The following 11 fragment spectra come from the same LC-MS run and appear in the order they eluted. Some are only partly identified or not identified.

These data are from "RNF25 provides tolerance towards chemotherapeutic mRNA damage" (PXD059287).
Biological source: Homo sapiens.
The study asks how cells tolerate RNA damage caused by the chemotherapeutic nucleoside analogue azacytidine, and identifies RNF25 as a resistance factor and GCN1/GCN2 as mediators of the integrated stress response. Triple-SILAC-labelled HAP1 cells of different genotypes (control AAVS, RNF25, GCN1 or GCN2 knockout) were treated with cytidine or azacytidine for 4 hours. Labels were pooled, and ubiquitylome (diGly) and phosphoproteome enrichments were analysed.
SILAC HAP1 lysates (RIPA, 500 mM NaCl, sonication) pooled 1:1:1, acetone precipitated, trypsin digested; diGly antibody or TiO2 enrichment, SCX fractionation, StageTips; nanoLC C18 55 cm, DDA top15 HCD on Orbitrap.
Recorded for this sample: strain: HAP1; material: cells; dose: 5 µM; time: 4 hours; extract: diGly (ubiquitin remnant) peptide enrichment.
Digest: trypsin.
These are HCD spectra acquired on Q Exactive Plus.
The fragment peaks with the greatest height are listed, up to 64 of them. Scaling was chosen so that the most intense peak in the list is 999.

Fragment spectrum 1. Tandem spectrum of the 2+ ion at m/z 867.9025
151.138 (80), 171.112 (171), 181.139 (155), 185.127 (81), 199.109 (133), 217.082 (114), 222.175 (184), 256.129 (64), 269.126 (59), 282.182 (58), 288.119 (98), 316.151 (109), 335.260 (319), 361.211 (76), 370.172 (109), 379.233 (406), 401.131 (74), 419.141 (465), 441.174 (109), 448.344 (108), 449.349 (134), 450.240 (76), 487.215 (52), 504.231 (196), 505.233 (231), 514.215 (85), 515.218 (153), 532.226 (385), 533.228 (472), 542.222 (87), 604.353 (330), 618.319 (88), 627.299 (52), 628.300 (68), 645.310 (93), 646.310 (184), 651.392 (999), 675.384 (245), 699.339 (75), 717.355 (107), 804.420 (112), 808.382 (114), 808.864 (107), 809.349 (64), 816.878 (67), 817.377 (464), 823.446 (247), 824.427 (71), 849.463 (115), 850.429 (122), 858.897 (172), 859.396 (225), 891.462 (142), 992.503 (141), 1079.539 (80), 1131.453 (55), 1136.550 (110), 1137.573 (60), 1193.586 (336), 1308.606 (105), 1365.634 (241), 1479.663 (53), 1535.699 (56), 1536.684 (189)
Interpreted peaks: 185.127 is y1 | 282.182 is y2 | 379.233 is y3 | 604.353 is y5 | 675.384 is y6 | 804.420 is y7 | 891.462 is y8 | 992.503 is y9 | 1079.539 is y10 | 1136.550 is y11 | 1193.586 is y12 | 1308.606 is y13 | 1365.634 is y14 | 1479.663 is y15 | 1536.684 is y16 | 817.377 is y17 2+ | 199.109 is b2 | 256.129 is b3 | 370.172 is b4 | 542.222 is b6 | 1131.453 is b13 | 808.382 is y17-H2O 2+ | 808.864 is y17-NH3 2+ | 171.112 is a2 | 858.897 is p-H2O 2+ | 859.396 is p-NH3 2+ | 217.082 is internal-SE | 269.126 is internal-PGN | 288.119 is internal-SEA | 441.174 is internal-PGNGD
Interpretation: TPGNGDGGSTSEAPQPPR(+10.01) 99%
Modifications: a heavy SILAC label on R18; Error: +3.5 ppm; Bond coverage: 16 of 17; Protein: Mortality factor 4-like protein 2 (MORF4L2, Q15014); Species: Homo sapiens; Observed mass: 1733.790 Da

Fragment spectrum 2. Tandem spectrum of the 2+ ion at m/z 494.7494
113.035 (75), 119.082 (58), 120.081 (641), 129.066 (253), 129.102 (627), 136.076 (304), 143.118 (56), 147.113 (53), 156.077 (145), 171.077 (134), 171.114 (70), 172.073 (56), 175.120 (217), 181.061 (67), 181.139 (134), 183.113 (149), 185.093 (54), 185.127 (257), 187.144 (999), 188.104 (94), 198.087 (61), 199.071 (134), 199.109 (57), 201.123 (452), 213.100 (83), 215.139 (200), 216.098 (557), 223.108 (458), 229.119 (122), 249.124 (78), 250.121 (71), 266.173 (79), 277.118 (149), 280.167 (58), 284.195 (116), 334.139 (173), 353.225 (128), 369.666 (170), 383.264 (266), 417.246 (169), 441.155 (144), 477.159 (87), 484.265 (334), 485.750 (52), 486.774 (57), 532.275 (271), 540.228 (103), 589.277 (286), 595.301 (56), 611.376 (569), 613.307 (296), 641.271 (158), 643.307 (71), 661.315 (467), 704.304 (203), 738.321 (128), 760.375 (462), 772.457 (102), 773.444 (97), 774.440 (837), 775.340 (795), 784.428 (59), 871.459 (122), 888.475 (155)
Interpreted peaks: 181.139 is y1 | 353.225 is y3 | 484.265 is y4 | 613.307 is y5 | 760.375 is y6 | 229.119 is b2 | 595.301 is y5-H2O | 201.123 is a2 | 120.081 is imm(F)
Interpretation: EVFEMATR(+6.02) 85% or another sequence or form 15%
Modifications: a heavy SILAC label on R8; Error: +5.2 ppm; Bond coverage: 5 of 7; Observed mass: 987.484 Da

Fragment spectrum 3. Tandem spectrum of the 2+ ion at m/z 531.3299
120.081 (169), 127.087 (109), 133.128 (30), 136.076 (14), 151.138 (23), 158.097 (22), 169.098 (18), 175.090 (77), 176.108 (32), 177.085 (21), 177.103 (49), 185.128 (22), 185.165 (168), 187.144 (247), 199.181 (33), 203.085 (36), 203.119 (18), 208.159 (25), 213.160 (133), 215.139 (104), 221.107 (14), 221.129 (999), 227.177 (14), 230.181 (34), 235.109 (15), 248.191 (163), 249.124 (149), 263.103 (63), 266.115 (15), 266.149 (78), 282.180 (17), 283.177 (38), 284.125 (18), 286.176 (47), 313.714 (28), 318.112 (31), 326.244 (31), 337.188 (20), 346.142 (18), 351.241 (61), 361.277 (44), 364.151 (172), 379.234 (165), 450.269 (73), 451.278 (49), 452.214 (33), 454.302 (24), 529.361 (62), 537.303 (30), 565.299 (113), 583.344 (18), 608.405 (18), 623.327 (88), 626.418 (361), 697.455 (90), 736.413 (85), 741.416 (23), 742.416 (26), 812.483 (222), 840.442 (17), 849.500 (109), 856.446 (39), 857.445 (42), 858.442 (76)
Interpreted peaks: 151.138 is y1 | 208.159 is y2 | 451.278 is y5 | 623.327 is y7 | 736.413 is y8 | 849.500 is y9 | 213.160 is b2 | 326.244 is b3 | 133.128 is y1-H2O | 185.165 is a2
Interpretation: VIILGDSGVGK(+4.03) 80% or another sequence or form 20%
Observed mass: 1060.645 Da

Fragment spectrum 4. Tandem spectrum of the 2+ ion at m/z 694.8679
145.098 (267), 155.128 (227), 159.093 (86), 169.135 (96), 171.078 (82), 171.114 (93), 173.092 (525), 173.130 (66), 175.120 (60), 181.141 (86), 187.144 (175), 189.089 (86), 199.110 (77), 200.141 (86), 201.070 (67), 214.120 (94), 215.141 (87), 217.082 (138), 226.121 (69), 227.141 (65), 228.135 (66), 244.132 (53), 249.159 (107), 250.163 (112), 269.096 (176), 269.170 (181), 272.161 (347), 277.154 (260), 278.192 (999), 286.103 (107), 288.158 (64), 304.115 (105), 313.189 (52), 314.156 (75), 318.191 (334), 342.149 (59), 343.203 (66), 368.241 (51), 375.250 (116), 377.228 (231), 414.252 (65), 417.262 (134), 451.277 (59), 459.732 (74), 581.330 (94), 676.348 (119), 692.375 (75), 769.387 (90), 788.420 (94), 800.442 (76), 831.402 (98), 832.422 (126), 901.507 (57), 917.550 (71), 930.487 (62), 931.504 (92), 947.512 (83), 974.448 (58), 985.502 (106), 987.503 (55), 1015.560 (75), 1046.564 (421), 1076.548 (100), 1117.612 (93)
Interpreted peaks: 155.128 is y1 | 832.422 is y7 | 228.135 is b2 | 947.512 is b7 | 1076.548 is b8 | 930.487 is b7-NH3 | 200.141 is a2
Interpretation: LNR(+10.01)YNYIEGTK(+8.01) 40% or another sequence or form 60%
Observed mass: 1387.721 Da

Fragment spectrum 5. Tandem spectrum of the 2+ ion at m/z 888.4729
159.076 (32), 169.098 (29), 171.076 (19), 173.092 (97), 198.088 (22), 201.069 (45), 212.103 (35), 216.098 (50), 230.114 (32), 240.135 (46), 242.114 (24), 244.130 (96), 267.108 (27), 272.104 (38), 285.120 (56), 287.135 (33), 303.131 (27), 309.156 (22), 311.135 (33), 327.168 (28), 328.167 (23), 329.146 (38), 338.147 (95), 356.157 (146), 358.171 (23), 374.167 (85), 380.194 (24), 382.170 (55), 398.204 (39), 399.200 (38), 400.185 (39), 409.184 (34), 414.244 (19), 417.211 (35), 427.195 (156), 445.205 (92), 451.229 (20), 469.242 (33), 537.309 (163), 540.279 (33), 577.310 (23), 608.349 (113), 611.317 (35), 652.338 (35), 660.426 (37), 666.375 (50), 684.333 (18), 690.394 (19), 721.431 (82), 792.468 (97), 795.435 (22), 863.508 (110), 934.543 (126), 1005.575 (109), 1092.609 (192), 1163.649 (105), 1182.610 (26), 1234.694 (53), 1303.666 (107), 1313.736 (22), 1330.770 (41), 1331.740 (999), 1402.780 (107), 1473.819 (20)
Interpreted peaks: 537.309 is y5 | 608.349 is y6 | 721.431 is y7 | 792.468 is y8 | 863.508 is y9 | 934.543 is y10 | 1005.575 is y11 | 1092.609 is y12 | 1163.649 is y13 | 1234.694 is y14 | 1331.740 is y15 | 666.375 is y15 2+ | 1402.780 is y16 | 1473.819 is y17 | 216.098 is b3 | 303.131 is b4 | 374.167 is b5 | 445.205 is b6 | 684.333 is b9 | 1313.736 is y15-H2O | 198.088 is b3-H2O | 285.120 is b4-H2O | 356.157 is b5-H2O | 427.195 is b6-H2O | 417.211 is a6 | 159.076 is internal-AS | 169.098 is internal-AP | 173.092 is internal-AT | 212.103 is internal-ASA-H2O | 230.114 is internal-ASA | 240.135 is internal-AAP | 287.135 is internal-GASA | 327.168 is internal-SAAP | 398.204 is internal-PAASA | 469.242 is internal-PAASAA
Interpretation: SGASAAPAASAAAALAPSATR(+6.02) 99%
Modifications: a heavy SILAC label on R21; Error: +2.4 ppm; Bond coverage: 14 of 20; Protein: Centromere protein V (CENPV, Q7Z7K6); Species: Homo sapiens; Observed mass: 1774.931 Da

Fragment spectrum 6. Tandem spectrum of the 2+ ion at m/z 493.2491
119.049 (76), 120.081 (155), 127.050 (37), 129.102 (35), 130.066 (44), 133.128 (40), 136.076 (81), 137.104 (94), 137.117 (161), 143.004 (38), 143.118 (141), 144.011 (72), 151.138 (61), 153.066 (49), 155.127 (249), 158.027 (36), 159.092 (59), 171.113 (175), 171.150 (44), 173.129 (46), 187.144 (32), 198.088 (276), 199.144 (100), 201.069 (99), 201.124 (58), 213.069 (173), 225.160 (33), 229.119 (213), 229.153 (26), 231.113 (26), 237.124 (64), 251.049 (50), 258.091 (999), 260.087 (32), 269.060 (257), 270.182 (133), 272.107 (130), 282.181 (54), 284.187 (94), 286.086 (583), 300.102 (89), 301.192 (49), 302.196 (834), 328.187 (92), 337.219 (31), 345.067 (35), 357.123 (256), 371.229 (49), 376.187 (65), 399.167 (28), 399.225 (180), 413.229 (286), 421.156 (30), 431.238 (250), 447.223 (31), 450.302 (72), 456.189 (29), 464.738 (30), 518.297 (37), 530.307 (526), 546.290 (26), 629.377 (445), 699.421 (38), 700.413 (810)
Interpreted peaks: 155.127 is y1 | 302.196 is y2 | 431.238 is y3 | 530.307 is y4 | 629.377 is y5 | 700.413 is y6 | 464.738 is y7 2+ | 286.086 is b2 | 357.123 is b3 | 456.189 is b4 | 137.117 is y1-H2O | 284.187 is y2-H2O | 413.229 is y3-H2O | 258.091 is a2 | 143.118 is internal-AV-CO | 171.113 is internal-AV | 171.150 is internal-VV-CO | 199.144 is internal-VV | 201.124 is internal-VE-CO | 229.119 is internal-VE | 270.182 is internal-AVV | 272.107 is internal-C[+125.0477]A-CO | 300.102 is internal-C[+125.0477]A | 328.187 is internal-VVE | 376.187 is internal-VEF | 399.167 is internal-C[+125.0477]AV | 399.225 is internal-AVVE | 120.081 is imm(F)
Interpretation: GC[+125.0477]AVVEFK[+8.0142] 90%
Protein: Heterogeneous nuclear ribonucleoprotein M (HNRNPM, P52272); Species: Homo sapiens; Observed mass: 984.484 Da

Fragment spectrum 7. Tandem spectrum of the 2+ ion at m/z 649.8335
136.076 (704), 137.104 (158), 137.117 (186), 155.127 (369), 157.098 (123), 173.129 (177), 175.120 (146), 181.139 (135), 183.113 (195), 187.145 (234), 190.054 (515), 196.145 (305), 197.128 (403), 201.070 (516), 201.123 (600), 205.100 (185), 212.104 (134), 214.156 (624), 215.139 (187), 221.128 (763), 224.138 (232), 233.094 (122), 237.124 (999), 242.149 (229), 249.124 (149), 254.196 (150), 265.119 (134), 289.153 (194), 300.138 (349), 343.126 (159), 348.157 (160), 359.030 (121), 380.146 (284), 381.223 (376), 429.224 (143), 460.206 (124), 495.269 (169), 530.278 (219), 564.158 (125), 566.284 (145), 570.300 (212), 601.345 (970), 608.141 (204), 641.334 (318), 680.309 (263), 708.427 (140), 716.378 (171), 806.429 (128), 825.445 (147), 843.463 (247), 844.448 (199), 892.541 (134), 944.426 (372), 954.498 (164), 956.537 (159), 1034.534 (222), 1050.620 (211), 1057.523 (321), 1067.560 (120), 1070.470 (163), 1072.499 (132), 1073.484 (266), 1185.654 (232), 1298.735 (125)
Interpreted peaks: 155.127 is y1 | 254.196 is y2 | 601.345 is y5 | 716.378 is y6 | 944.426 is y7 | 1057.523 is y8 | 242.149 is b2 | 137.117 is y1-H2O | 224.138 is b2-H2O | 680.309 is b5-H2O | 214.156 is a2 | 348.157 is internal-PSY | 136.076 is imm(Y)
Interpretation: QLIC[+125.0477]DPSYVK[+8.0142] 85% or another sequence or form 15%
Protein: Rab GDP dissociation inhibitor beta (GDI2, P50395); Species: Homo sapiens; Observed mass: 1297.652 Da

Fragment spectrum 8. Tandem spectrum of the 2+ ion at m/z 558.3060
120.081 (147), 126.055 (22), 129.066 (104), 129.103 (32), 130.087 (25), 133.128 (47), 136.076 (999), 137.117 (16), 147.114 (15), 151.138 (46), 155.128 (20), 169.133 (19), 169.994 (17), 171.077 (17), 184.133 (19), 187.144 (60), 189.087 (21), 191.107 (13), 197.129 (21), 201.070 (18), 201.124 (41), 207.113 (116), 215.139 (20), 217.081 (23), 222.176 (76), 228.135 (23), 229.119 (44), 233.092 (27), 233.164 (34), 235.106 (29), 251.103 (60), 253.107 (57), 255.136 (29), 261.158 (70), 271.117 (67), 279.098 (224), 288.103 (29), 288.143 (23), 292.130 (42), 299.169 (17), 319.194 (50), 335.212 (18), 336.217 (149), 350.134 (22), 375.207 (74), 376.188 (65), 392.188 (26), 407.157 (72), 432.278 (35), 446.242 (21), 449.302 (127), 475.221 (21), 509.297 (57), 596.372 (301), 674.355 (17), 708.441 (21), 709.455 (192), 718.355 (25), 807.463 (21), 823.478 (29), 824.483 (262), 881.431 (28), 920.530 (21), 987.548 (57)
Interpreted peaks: 151.138 is y1 | 222.176 is y2 | 336.217 is y3 | 449.302 is y4 | 596.372 is y5 | 709.455 is y6 | 824.483 is y7 | 987.548 is y8 | 129.066 is b2 | 292.130 is b3 | 407.157 is b4 | 133.128 is y1-H2O | 319.194 is y3-NH3 | 432.278 is y4-NH3 | 807.463 is y7-NH3 | 201.124 is internal-DI-CO | 207.113 is internal-AY-CO | 228.135 is internal-LN | 229.119 is internal-DI | 235.106 is internal-AY | 251.103 is internal-YD-CO | 279.098 is internal-YD | 350.134 is internal-AYD | 376.188 is internal-DIF | 446.242 is internal-FLNA | 120.081 is imm(F) | 136.076 is imm(Y)
Interpretation: GAYDIFLNAK(+4.03) 99%
Modifications: a SILAC label on K10; Error: +1.2 ppm; Bond coverage: 8 of 9; Protein: Leucine-rich PPR motif-containing protein, mitochondrial (LRPPRC, P42704); Species: Homo sapiens; Observed mass: 1114.597 Da

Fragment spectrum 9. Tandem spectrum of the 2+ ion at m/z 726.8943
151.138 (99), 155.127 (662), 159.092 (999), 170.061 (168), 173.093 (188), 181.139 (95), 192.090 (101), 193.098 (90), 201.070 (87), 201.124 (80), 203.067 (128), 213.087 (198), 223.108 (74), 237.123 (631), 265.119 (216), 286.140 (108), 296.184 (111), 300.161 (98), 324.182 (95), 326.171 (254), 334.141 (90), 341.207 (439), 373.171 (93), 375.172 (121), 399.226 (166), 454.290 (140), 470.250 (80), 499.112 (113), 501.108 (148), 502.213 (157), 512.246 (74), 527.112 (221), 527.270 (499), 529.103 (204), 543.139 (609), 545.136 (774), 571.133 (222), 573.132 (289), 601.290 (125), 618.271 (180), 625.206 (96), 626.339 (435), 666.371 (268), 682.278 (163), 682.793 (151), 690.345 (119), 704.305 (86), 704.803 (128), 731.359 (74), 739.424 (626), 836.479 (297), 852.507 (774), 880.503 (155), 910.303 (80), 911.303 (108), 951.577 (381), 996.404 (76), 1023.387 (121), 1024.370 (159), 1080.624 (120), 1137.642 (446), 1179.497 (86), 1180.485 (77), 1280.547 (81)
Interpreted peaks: 181.139 is y1 | 470.250 is y4 | 527.270 is y5 | 626.339 is y6 | 739.424 is y7 | 852.507 is y8 | 951.577 is y9 | 1080.624 is y10 | 1137.642 is y11 | 203.067 is b2 | 373.171 is b4 | 502.213 is b5 | 601.290 is b6 | 286.140 is internal-DIG | 399.226 is internal-IGEV
Interpretation: SDIGEVILVGGMTR(+6.02) 99%
Modifications: a heavy SILAC label on R14; Error: -0.6 ppm; Bond coverage: 10 of 13; Protein: Stress-70 protein, mitochondrial (HSPA9, P38646); Species: Homo sapiens; Observed mass: 1451.774 Da

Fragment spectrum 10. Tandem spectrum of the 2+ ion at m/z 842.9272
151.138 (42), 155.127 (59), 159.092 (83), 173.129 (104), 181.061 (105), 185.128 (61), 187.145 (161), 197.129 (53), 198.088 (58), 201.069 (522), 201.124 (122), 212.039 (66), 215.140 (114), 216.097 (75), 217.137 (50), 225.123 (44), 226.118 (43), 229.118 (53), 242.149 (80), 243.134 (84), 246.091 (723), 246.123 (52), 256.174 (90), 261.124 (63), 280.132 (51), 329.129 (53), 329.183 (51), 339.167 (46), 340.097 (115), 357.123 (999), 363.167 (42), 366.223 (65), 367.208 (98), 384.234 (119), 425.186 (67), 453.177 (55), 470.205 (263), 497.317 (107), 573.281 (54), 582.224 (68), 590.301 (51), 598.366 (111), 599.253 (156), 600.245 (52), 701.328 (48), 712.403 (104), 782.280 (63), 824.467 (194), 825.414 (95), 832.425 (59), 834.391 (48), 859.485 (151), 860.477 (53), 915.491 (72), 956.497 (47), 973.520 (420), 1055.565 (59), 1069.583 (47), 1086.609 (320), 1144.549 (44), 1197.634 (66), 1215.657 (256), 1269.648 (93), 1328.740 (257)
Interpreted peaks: 155.127 is y1 | 256.174 is y2 | 384.234 is y3 | 497.317 is y4 | 598.366 is y5 | 712.403 is y6 | 859.485 is y7 | 973.520 is y8 | 1086.609 is y9 | 1215.657 is y10 | 1328.740 is y11 | 357.123 is b2 | 470.205 is b3 | 599.253 is b4 | 366.223 is y3-H2O | 367.208 is y3-NH3 | 956.497 is y8-NH3 | 1069.583 is y9-NH3 | 1197.634 is y10-H2O | 340.097 is b2-NH3 | 453.177 is b3-NH3 | 582.224 is b4-NH3 | 201.069 is a1 | 329.129 is a2 | 187.145 is internal-TL-CO | 197.129 is internal-TL-H2O | 198.088 is internal-NT-H2O | 215.140 is internal-TL | 216.097 is internal-NT | 225.123 is internal-LE-H2O | 242.149 is internal-QL | 243.134 is internal-LE | 329.183 is internal-NTL | 363.167 is internal-FNT
Interpretation: C[+125.0477]QLEINFNTLQTK[+8.0142] 90%
Observed mass: 1683.840 Da

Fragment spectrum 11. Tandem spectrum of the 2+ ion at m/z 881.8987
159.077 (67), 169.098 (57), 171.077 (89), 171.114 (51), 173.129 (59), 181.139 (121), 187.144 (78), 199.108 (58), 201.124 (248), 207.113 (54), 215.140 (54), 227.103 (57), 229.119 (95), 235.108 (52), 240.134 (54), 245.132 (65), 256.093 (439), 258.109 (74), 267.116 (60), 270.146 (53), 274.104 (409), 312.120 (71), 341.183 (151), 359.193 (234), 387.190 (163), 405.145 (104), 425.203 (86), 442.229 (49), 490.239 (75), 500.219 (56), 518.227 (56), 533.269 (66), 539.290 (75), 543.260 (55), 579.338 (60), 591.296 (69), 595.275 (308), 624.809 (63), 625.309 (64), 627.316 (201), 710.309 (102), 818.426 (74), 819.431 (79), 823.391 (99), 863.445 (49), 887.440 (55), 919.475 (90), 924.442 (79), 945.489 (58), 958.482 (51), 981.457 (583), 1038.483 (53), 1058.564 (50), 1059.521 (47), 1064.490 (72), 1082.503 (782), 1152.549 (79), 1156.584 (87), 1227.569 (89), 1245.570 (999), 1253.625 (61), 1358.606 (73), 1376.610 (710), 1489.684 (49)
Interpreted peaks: 181.139 is y1 | 595.275 is y3 | 710.309 is y4 | 823.391 is y5 | 924.442 is y6 | 981.457 is y7 | 1082.503 is y8 | 1245.570 is y9 | 1376.610 is y10 | 1489.684 is y11 | 159.077 is b2 | 274.104 is b3 | 387.190 is b4 | 518.227 is b5 | 1064.490 is y8-H2O | 1227.569 is y9-H2O | 1358.606 is y10-H2O | 256.093 is b3-H2O | 500.219 is b5-H2O | 359.193 is a4 | 187.144 is internal-TL-CO | 201.124 is internal-DI-CO | 215.140 is internal-TL | 229.119 is internal-DI | 245.132 is internal-IM
Interpretation: GTDIMYTGTLDC[+125.0477]WR[+6.0201] 90%
Protein: ADP/ATP translocase 2 (SLC25A5, P05141); Species: Homo sapiens; Observed mass: 1761.783 Da